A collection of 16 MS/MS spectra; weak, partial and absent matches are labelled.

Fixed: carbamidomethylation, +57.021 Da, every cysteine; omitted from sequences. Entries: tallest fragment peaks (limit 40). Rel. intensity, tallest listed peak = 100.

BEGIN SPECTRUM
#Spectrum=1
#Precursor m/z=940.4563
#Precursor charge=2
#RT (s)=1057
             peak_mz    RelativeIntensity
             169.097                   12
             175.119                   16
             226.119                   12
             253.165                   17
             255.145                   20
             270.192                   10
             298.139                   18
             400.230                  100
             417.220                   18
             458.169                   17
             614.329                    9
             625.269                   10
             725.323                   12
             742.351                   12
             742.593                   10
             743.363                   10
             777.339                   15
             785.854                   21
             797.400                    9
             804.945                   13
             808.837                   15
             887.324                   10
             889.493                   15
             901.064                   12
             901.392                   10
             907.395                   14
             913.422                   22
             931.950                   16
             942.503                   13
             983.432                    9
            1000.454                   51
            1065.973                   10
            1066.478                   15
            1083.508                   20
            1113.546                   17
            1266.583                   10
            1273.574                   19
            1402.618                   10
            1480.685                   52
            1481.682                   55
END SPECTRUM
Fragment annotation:
169.097 → internal PA
175.119 → y1
226.119 → internal QP
253.165 → b2-NH3
255.145 → y2-NH3
270.192 → b2
400.230 → y4
614.329 → y6
743.363 → y7
797.400 → b7
931.950 → parent-NH3++
1066.478 → y11-NH3
1083.508 → y11
1266.583 → b12
1480.685 → b14
1481.682 → b14 M+1
Peptide call: IRQPAACPGGEEVDGAPR
Confidence: 90%
Error: -1.4 ppm
Backbone bonds with an ion: 6 of 17
Observed mass: 1878.898 Da
Residues whose order the peaks leave open: I1-R2, Q3-C7, P8-E11, V13-D14, G15-P17

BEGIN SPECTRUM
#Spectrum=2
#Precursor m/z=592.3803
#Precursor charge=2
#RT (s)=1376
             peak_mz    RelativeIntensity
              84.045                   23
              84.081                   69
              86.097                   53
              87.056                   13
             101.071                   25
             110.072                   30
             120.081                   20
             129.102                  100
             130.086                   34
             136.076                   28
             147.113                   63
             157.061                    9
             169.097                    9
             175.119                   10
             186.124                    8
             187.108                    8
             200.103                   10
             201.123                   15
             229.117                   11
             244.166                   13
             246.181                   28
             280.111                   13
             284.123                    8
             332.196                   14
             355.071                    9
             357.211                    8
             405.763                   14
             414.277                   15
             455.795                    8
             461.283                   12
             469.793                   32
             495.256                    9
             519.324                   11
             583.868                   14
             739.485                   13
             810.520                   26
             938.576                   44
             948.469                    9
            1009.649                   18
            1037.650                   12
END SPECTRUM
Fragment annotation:
84.045 → immonium Q-NH3
84.081 → immonium K-NH3
86.097 → immonium L/I
101.071 → immonium Q
129.102 → y1-H2O
130.086 → y1-NH3
147.113 → y1
200.103 → internal AQ
201.123 → internal DI-CO
229.117 → internal DI
246.181 → y2
357.211 → y3-NH3
405.763 → b7++
461.283 → b8-NH3++
469.793 → b8++
519.324 → b9++
583.868 → parent-NH3++
739.485 → b6
810.520 → b7
938.576 → b8
1009.649 → a9
1037.650 → b9
Peptide call: KIRDILAQVK
Confidence: 90%
Error: +1.0 ppm
Backbone bonds with an ion: 4 of 9
Observed mass: 1182.746 Da
Residues whose order the peaks leave open: K1-L6

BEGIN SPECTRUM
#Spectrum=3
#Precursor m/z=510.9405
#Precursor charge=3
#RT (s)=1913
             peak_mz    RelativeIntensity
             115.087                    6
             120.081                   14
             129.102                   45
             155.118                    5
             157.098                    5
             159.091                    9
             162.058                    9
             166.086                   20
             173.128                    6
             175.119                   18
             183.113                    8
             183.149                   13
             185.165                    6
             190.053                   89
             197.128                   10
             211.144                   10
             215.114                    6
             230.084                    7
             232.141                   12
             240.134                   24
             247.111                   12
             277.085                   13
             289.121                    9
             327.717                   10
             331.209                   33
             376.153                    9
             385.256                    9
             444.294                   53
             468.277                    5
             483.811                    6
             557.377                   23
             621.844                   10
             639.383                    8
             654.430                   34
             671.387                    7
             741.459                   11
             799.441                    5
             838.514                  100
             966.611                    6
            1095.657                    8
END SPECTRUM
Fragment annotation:
129.102 → internal VG-CO
157.098 → internal VG
162.058 → a1
175.119 → y1
183.149 → internal PL-CO
190.053 → b1
211.144 → internal PL
215.114 → y2-NH3
232.141 → y2
247.111 → internal VM[Oxidation]
277.085 → internal M[Oxidation]E
289.121 → b2
327.717 → y6++
331.209 → y3
376.153 → internal VM[Oxidation]E
444.294 → y4
483.811 → y9++
557.377 → y5
621.844 → y11++
639.383 → y12-CH4SO++
654.430 → y6
671.387 → y12++
741.459 → y7
838.514 → y8
966.611 → y9
1095.657 → y10
Peptide call: [Acetyl]-M[Oxidation]VM[Oxidation]EKPSPLLVGR
Confidence: 99%
Error: +3.3 ppm
Backbone bonds with an ion: 12 of 12
Observed mass: 1529.800 Da
Residues whose order the peaks leave open: none

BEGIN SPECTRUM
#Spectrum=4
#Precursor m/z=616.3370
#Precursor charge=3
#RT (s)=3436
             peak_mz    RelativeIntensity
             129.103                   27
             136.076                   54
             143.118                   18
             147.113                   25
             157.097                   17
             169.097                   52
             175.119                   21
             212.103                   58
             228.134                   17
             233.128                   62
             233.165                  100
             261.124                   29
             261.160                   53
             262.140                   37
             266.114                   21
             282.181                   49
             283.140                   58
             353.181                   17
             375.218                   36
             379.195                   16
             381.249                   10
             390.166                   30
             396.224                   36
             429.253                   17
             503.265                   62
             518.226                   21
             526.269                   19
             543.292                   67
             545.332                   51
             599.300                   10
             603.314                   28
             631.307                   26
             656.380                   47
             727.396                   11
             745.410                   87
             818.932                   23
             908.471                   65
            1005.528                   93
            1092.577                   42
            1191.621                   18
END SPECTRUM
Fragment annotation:
129.103 → y1-H2O
136.076 → immonium Y
147.113 → y1
169.097 → internal PA
212.103 → internal NP
228.134 → internal IN
233.128 → internal PY-CO
233.165 → a2
261.124 → internal PY
261.160 → b2
262.140 → y2
282.181 → internal PAI
283.140 → internal NPA
375.218 → y3
381.249 → internal PAIV
390.166 → internal PYE
396.224 → internal INPA
503.265 → y9++
518.226 → internal PYEAG
526.269 → b5-NH3
543.292 → b5
545.332 → y5
631.307 → internal PYEAGI
656.380 → b6
727.396 → y7-H2O
745.410 → y7
908.471 → y8
1005.528 → y9
1092.577 → y10
1191.621 → y11
Peptide call: FINPAIVSPYEAGILDK
Confidence: 99%
Error: +0.8 ppm
Backbone bonds with an ion: 11 of 16
Observed mass: 1845.989 Da
Residues whose order the peaks leave open: F1-I2, N3-A5, E11-A12, G13-I14

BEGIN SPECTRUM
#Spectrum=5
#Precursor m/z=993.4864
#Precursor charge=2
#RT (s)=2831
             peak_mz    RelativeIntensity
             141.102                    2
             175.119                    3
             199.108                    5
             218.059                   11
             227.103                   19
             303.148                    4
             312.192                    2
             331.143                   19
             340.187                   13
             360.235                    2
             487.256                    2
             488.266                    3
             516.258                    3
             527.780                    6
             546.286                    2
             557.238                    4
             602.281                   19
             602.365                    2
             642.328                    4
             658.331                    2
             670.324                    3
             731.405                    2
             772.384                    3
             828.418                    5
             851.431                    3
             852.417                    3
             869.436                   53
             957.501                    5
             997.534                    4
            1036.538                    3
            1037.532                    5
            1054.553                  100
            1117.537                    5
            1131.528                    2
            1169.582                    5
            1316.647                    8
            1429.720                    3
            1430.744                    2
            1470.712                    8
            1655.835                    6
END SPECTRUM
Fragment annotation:
175.119 → y1
331.143 → internal CGL
340.187 → internal LPE
487.256 → internal PEIF
488.266 → a5
516.258 → b5
546.286 → y4
602.281 → internal PEIFD
772.384 → y6
851.431 → y7-H2O
852.417 → y7-NH3
869.436 → y7
1117.537 → b10
1131.528 → y9
1470.712 → y12
Peptide call: GKCGLPEIFDPPEELER
Confidence: 90%
Error: +0.9 ppm
Backbone bonds with an ion: 6 of 16
Observed mass: 1984.958 Da
Residues whose order the peaks leave open: G1-L5, P6-I8, F9-D10, P12-E13, E14-E16

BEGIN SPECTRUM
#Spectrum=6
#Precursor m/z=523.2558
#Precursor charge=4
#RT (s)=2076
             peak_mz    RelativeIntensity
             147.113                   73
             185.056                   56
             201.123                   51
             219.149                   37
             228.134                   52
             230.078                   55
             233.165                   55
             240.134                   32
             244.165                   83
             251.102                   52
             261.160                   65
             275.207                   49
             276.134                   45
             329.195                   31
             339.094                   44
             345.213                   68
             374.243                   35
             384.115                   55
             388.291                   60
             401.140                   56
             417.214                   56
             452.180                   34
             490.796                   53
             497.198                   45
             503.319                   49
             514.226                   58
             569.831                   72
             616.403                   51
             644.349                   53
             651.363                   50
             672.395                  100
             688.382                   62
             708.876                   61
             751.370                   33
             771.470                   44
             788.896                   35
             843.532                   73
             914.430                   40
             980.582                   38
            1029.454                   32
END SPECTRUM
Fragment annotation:
147.113 → y1
228.134 → internal NL
230.078 → b2
275.207 → y2
384.115 → b4-NH3
388.291 → y3
401.140 → b4
490.796 → y8++
497.198 → b5-NH3
503.319 → y4
514.226 → b5
569.831 → y10++
616.403 → y5
651.363 → y11++
708.876 → y12++
788.896 → y13++
843.532 → y7
980.582 → y8
Peptide call: DNGNLCDYGTHNILDLKK
Confidence: 99%
Error: +2.0 ppm
Backbone bonds with an ion: 13 of 17
Observed mass: 2088.994 Da
Residues whose order the peaks leave open: D1-N2, G3-N4, G9-T10, N12-I13

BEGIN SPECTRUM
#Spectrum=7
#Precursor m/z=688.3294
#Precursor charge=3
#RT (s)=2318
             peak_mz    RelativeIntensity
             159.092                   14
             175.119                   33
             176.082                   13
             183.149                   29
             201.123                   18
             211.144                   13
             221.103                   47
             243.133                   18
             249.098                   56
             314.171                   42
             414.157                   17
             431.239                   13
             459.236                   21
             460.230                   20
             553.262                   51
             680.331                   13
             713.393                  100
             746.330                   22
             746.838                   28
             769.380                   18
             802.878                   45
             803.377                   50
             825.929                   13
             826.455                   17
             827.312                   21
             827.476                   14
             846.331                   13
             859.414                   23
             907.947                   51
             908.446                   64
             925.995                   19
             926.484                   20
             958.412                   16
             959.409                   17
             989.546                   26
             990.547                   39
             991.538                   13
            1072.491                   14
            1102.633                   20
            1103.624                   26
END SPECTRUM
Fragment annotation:
175.119 → y1
221.103 → a2
249.098 → b2
431.239 → a4
459.236 → b4
460.230 → y7++
553.262 → y9++
746.330 → y13++
746.838 → y13++ M+1
802.878 → y14++
803.377 → y14++ M+1
859.414 → y15++
907.947 → y16++
908.446 → y16++ M+1
Peptide call: [Gln->pyro-Glu]-QHPLLDGVDGECPFPSRR
Confidence: 90%
Error: -1.3 ppm
Backbone bonds with an ion: 7 of 17
Observed mass: 2061.966 Da
Residues whose order the peaks leave open: Q1-H2, D6-D9, G10-E11, C12-R17

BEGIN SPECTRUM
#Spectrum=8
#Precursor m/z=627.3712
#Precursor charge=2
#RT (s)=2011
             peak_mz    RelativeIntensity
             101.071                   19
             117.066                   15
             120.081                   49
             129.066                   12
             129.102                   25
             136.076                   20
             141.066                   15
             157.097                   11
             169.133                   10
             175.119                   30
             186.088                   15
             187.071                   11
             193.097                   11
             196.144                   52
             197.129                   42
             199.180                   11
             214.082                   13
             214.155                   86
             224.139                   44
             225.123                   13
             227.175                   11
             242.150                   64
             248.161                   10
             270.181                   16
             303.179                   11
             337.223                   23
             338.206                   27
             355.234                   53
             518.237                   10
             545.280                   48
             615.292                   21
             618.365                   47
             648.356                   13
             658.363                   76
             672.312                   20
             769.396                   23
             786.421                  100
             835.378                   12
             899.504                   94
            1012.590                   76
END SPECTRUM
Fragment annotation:
101.071 → a1
175.119 → y1
199.180 → internal LL-CO
214.155 → a2
224.139 → b2-H2O
225.123 → b2-NH3
227.175 → internal LL
242.150 → b2
303.179 → y2
337.223 → b3-H2O
338.206 → b3-NH3
355.234 → b3
545.280 → y4
618.365 → parent-H2O++
658.363 → y5
769.396 → y6-NH3
786.421 → y6
899.504 → y7
1012.590 → y8
Peptide call: QLLLQLNQQR
Confidence: 99%
Error: +2.1 ppm
Backbone bonds with an ion: 7 of 9
Observed mass: 1252.728 Da
Residues whose order the peaks leave open: Q1-L2, N7-Q8

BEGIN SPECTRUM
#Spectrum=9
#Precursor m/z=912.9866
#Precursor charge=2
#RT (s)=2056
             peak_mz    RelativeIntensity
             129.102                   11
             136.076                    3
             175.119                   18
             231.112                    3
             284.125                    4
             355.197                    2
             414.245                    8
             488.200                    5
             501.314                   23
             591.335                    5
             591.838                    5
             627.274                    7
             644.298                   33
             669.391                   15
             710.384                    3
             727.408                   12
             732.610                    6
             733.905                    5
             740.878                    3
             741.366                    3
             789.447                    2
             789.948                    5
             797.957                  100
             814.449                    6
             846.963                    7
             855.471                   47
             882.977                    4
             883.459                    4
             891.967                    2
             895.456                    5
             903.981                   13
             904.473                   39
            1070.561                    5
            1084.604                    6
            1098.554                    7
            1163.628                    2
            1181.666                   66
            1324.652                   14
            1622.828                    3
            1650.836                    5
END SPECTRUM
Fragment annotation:
175.119 → y1
284.125 → internal PEG
414.245 → internal KER
488.200 → b4
501.314 → y5
591.335 → y11++
591.838 → y11++ M+1
627.274 → b5-NH3
644.298 → b5
669.391 → y12++
710.384 → y7-NH3
727.408 → y7
733.905 → y13++
740.878 → b13++
789.447 → y14-NH3++
797.957 → y14++
846.963 → y15-NH3++
855.471 → y15++
903.981 → parent-H2O++
904.473 → parent-NH3++
1070.561 → a9
1084.604 → y10
1098.554 → b9
1181.666 → y11
1324.652 → b11
1650.836 → b15
Peptide call: DDKERPPFIPEGVVAR
Confidence: 99%
Error: +3.1 ppm
Backbone bonds with an ion: 10 of 15
Observed mass: 1823.959 Da
Residues whose order the peaks leave open: P7-I9, P10-E11, G12-V13, V14-A15

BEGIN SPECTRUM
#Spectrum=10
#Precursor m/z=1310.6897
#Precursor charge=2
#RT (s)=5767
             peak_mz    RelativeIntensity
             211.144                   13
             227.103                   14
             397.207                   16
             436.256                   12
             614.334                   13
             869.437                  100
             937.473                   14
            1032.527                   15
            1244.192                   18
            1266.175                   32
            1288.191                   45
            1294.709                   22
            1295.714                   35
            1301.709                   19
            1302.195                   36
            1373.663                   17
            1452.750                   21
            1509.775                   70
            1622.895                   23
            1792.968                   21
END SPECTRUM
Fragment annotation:
211.144 → internal PL
397.207 → b4
1266.175 → y24-H2O++
1294.709 → y11
1295.714 → y11 M+1
1302.195 → parent-NH3++
1452.750 → y13
1509.775 → y14
1622.895 → y15
1792.968 → y17
Peptide call: ADPLVCATGLLGSAPFLFLSLACAR
Confidence: 90%
Error: +3.6 ppm
Backbone bonds with an ion: 6 of 24
Observed mass: 2619.365 Da
Residues whose order the peaks leave open: A1-L4, V5-T8, G9-L10, S13-A14, P15-R25

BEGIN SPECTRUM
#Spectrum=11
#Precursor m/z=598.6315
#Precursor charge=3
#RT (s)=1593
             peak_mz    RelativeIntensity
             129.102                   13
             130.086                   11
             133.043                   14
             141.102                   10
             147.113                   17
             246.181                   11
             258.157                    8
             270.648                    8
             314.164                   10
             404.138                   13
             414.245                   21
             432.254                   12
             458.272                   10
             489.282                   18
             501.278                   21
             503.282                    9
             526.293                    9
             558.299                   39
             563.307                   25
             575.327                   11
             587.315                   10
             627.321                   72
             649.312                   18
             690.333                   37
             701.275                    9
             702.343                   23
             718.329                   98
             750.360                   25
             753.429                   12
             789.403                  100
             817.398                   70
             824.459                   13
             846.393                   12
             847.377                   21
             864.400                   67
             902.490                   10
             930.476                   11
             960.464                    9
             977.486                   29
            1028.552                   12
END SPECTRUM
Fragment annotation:
129.102 → y1-H2O
130.086 → y1-NH3
133.043 → immonium C(cam)
147.113 → y1
246.181 → y2
270.648 → b6-H2O++
404.138 → internal CGW
414.245 → b4
489.282 → y4
501.278 → b5
558.299 → b6
649.312 → y5
690.333 → a7
718.329 → b7
750.360 → y6
789.403 → a8
817.398 → b8
846.393 → y7-H2O
847.377 → y7-NH3
864.400 → y7
902.490 → a9
930.476 → b9
960.464 → y8-NH3
977.486 → y8
Peptide call: RASVSGCVINTCGWVK
Confidence: 99%
Error: +0.8 ppm
Backbone bonds with an ion: 11 of 15
Observed mass: 1792.873 Da
Residues whose order the peaks leave open: R1-V4, G13-W14

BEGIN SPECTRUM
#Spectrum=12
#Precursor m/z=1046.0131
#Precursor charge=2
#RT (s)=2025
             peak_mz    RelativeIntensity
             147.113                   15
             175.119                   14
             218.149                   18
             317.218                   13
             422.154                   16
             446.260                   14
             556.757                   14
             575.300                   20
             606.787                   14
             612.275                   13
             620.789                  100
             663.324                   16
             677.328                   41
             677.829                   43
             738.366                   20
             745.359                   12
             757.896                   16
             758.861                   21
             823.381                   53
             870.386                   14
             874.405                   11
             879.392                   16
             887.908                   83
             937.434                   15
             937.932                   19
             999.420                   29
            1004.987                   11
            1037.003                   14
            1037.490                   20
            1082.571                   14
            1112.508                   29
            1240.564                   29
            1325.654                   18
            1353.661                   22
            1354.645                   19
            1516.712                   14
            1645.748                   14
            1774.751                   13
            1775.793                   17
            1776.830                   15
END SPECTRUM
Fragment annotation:
147.113 → y1
218.149 → y2
317.218 → y3
422.154 → internal YEE
446.260 → y4
556.757 → b9++
575.300 → y5
612.275 → b10-NH3++
620.789 → b10++
677.328 → b11++
677.829 → b11++ M+1
738.366 → y6
757.896 → y12++
758.861 → b12++
823.381 → b13++
870.386 → b7
879.392 → b14-NH3++
887.908 → b14++
937.434 → b15++
937.932 → b15++ M+1
999.420 → b8
1037.003 → parent-H2O++
1037.490 → parent-NH3++
1112.508 → b9
1240.564 → b10
1325.654 → a11
1353.661 → b11
1516.712 → b12
1645.748 → b13
Peptide call: NAEFDRHEIQIYEEVAK
Confidence: 99%
Error: +2.3 ppm
Backbone bonds with an ion: 11 of 16
Observed mass: 2090.012 Da
Residues whose order the peaks leave open: N1-D5, R6-H7

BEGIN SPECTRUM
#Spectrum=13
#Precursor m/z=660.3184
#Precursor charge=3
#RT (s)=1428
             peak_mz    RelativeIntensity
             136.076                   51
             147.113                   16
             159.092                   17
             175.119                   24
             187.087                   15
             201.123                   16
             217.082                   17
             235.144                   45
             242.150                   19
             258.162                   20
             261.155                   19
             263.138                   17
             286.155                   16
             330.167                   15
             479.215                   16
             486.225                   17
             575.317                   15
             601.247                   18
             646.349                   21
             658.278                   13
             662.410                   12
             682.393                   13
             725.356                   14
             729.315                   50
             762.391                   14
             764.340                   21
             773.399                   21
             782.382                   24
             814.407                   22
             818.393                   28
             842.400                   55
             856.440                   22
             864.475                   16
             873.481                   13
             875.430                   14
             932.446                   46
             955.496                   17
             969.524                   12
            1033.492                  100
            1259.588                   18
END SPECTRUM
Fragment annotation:
136.076 → immonium Y
147.113 → y1
235.144 → a2
261.155 → y2
263.138 → b2
330.167 → internal TDI
479.215 → b4
575.317 → y5
818.393 → y7
1033.492 → b9
1259.588 → y11
Peptide call: YVTDIQPSEQNESNINK
Confidence: 99%
Error: +2.7 ppm
Backbone bonds with an ion: 8 of 16
Observed mass: 1977.933 Da
Residues whose order the peaks leave open: Y1-V2, T3-D4, I5-Q6, P7-E9, N11-E12, S13-I15

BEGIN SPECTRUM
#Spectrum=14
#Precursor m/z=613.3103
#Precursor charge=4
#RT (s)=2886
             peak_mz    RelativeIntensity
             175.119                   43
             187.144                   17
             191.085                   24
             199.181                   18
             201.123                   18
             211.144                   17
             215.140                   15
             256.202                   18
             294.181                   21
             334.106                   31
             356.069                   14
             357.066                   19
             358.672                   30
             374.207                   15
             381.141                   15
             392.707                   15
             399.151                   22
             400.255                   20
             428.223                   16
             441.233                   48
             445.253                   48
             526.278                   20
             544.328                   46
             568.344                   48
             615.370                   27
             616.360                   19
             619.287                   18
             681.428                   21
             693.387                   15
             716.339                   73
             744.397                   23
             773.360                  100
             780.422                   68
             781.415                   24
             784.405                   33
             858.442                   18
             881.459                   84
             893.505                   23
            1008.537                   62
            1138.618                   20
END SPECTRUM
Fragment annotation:
175.119 → y1
187.144 → a2
215.140 → b2
428.223 → y4-NH3
445.253 → y4
744.397 → y7
858.442 → y8
Peptide call: LTETVVTEYLNSGNANEAVNGVR
Confidence: 90%
Error: +1.5 ppm
Backbone bonds with an ion: 5 of 22
Observed mass: 2449.212 Da
Residues whose order the peaks leave open: L1-T2, E3-A15, E17-V19, N20-V22

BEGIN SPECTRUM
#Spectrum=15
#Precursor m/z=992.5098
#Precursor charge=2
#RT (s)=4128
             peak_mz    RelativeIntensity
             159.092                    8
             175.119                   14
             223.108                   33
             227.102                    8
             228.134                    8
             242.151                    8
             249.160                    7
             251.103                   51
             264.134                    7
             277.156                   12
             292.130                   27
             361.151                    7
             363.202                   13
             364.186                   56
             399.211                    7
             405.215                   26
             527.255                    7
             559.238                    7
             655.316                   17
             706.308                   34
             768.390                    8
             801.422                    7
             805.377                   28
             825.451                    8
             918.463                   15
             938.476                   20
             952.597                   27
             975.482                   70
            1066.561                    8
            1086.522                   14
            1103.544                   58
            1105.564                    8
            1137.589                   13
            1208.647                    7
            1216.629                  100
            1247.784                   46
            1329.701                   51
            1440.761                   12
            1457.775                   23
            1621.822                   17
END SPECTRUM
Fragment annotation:
175.119 → y1
223.108 → a2
242.151 → internal QI
249.160 → internal YL-CO
251.103 → b2
264.134 → internal YQ-CO
277.156 → internal YL
292.130 → internal YQ
364.186 → b3
399.211 → y3
405.215 → internal LYQ
527.255 → b4
559.238 → y4
655.316 → b5
706.308 → y5
768.390 → b6
805.377 → y6
918.463 → y7
975.482 → y8
1066.561 → b9
1086.522 → y9-NH3
1103.544 → y9
1216.629 → y10
1329.701 → y11
1440.761 → y12-NH3
1457.775 → y12
Peptide call: SYLYQILQGIVFCHSR
Confidence: 99%
Error: +0.7 ppm
Backbone bonds with an ion: 13 of 15
Observed mass: 1983.005 Da
Residues whose order the peaks leave open: S1-Y2, H14-S15

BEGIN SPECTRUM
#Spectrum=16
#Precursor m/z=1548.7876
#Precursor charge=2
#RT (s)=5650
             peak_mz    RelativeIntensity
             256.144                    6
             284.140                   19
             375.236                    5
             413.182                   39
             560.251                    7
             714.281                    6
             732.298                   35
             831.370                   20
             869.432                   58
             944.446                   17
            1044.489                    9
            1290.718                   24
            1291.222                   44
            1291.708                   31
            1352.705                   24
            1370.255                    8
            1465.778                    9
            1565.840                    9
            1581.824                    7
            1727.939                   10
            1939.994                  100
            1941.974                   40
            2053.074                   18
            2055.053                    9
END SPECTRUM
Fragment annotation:
375.236 → y3
413.182 → internal PWE
560.251 → internal PWEF
732.298 → internal PWEFGD
1044.489 → b9
1352.705 → y12
1465.778 → y13
1727.939 → y15
1939.994 → y17
2053.074 → y18
Peptide call: NVPWEFGDVIPDYVLGQSTCALFLSLR
Confidence: 60%
Observed mass: 3095.561 Da

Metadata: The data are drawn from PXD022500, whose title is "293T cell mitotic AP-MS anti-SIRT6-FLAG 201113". The material is from Homo sapiens. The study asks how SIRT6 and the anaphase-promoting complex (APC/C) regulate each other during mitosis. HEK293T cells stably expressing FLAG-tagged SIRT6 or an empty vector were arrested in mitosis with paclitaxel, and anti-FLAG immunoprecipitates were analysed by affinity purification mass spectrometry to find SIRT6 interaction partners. The sample: strain: HEK293T; material: cells; treatment: paclitaxel (mitotic arrest); time: mitosis; medium: DMEM with 10% fetal bovine serum; extract: anti-FLAG immunoprecipitation, in-gel digest. Digest: trypsin. MS2 spectra: HCD, acquired on Q Exactive HF.